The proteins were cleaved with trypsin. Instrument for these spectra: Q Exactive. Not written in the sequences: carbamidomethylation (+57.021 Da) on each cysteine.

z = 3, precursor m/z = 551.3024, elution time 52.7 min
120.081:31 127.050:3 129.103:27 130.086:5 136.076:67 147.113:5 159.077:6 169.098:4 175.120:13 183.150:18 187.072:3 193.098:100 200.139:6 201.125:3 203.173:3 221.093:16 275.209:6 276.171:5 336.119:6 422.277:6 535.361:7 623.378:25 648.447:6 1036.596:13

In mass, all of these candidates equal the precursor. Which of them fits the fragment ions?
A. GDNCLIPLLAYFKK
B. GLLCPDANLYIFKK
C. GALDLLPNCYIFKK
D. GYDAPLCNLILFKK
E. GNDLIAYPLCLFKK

(D)
Match counts for b and y ions: 3 for A, 4 for B, 4 for C, 8 for D and 4 for E.

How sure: very high, 99%
Identified fragments:
| m/z | ion |
|---|---|
| 120.08 | Imm-F |
| 129.10 | y1-18 |
| 130.09 | y1-17 |
| 136.08 | Imm-Y |
| 147.11 | y1 |
| 159.08 | internal DA-28 |
| 169.10 | internal AP |
| 187.07 | internal DA |
| 193.10 | a2 |
| 221.09 | b2 |
| 275.21 | y2 |
| 276.17 | internal FK |
| 336.12 | b3 |
| 422.28 | y3 |
| 535.36 | y4 |
| 623.38 | y10(2+) |
| 648.45 | y5 |